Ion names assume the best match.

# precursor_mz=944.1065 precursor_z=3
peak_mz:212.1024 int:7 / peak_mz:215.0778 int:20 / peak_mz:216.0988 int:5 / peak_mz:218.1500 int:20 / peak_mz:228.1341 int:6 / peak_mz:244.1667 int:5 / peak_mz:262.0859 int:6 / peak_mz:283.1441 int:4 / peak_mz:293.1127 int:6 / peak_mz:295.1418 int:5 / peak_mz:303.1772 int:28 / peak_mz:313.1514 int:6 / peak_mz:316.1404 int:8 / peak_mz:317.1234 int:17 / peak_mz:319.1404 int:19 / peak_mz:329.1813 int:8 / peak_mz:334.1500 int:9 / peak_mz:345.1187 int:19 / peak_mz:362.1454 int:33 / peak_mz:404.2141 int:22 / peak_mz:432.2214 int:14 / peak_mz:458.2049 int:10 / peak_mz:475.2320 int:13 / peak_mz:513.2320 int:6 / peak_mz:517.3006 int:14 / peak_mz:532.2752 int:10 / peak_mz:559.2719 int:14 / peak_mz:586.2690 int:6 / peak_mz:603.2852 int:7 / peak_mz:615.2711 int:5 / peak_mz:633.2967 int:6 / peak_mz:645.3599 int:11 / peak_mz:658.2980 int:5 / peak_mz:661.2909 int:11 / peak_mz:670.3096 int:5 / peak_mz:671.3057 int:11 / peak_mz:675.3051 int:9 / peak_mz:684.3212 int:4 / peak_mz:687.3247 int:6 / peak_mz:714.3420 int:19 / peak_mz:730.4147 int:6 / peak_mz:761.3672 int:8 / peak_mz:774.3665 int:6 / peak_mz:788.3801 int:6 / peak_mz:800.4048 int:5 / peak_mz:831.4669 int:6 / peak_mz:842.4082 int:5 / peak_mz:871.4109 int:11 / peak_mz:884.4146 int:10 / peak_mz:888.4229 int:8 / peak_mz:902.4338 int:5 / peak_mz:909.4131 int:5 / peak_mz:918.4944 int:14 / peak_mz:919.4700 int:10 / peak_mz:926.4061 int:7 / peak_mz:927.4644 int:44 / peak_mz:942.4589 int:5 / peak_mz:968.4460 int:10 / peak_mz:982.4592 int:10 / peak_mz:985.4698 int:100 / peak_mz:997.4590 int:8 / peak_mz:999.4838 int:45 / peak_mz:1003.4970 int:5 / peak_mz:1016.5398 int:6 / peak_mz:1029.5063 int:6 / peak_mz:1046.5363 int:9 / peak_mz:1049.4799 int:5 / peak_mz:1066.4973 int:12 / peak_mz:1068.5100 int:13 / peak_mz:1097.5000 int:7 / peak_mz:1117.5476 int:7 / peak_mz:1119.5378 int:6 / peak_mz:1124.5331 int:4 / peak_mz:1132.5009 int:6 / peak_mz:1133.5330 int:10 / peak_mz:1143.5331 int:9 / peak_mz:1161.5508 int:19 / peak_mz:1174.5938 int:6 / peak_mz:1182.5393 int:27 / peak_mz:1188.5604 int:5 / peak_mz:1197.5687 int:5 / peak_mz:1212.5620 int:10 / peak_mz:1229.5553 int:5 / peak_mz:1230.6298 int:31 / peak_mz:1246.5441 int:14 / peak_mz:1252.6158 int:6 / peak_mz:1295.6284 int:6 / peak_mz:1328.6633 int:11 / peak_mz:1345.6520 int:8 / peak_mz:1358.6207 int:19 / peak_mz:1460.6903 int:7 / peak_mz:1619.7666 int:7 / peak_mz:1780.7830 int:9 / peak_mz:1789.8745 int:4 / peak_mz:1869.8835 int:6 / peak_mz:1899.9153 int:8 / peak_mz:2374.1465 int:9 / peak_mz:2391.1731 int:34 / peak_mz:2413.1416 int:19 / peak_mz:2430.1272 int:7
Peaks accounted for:
ion	m/z
y2 +QR	303.1772
y3 +E	432.2214
y5 +NE	675.3051
y6 +L	788.3801
y7 +N	902.4338
y8 +P	999.4838
b5	633.2967
b6 +Q	761.3672
b9 +SAF	1066.4973
b10 +Y	1229.5553
b10^2	615.2711
b11 +E	1358.6207
y7-18	884.4146
y8-17	982.4592
y11-17^2	671.3057
b9-17	1049.4799
Proposed sequence: FNKDQQSAFYEILN(deam)MPNLNEEQR as its M+1 isotope
Probability: 90%
From protein: Immunoglobulin G-binding protein A (spa, P38507)
Position in protein: 100-122
Residues whose order the peaks leave open: F1-Q5, S7-F9, I12-M15, N19-E20, Q22-R23

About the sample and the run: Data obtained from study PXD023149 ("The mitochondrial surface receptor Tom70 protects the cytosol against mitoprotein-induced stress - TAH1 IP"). Material from Saccharomyces cerevisiae was analysed. Recorded for this sample: material: cell lysate; extract: GFP-Trap immunoprecipitate. The proteins underwent trypsin digestion. What were the spectra measured on? Q Exactive HF. Fragment peaks have been charge-reduced to 1+ wherever their charge could be determined.